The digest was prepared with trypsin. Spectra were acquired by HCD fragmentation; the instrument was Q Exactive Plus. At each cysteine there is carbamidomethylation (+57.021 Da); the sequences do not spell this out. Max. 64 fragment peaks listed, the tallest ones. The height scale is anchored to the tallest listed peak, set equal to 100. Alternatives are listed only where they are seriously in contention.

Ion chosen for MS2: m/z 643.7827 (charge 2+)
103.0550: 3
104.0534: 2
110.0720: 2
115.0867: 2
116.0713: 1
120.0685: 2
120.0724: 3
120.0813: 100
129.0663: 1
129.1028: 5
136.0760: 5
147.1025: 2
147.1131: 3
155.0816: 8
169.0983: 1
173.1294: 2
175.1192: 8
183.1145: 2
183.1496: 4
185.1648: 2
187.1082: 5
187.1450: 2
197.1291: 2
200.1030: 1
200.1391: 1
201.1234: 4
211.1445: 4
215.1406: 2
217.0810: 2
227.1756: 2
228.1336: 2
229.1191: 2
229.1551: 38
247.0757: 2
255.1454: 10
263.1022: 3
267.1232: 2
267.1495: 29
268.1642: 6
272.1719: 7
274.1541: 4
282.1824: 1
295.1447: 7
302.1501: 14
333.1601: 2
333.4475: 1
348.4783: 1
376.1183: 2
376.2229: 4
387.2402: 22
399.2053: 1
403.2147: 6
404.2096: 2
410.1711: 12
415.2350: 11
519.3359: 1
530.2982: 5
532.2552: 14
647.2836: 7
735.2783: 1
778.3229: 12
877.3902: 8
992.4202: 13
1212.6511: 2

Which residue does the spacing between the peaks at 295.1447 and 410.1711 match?
The difference is 115.0264, which corresponds to aspartate (D), residue mass 115.0269.

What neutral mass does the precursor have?
In daltons, 1285.551, from (m/z − 1.00728) × 2.

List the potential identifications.
FFDVMDEMPR
Match probability: 0.99

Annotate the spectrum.
imm(M) = 104.0534, imm(F) = 120.0813, y1 = 175.1192, int. MD = 247.0757, y2-NH3 = 255.1454, int. FD = 263.1022, a2 = 267.1495, y2 = 272.1719, b2 = 295.1447, int. MDE = 376.1183, y3 = 403.2147, b3 = 410.1711, y4 = 532.2552, y5 = 647.2836, y6 = 778.3229, y7 = 877.3902, y8 = 992.4202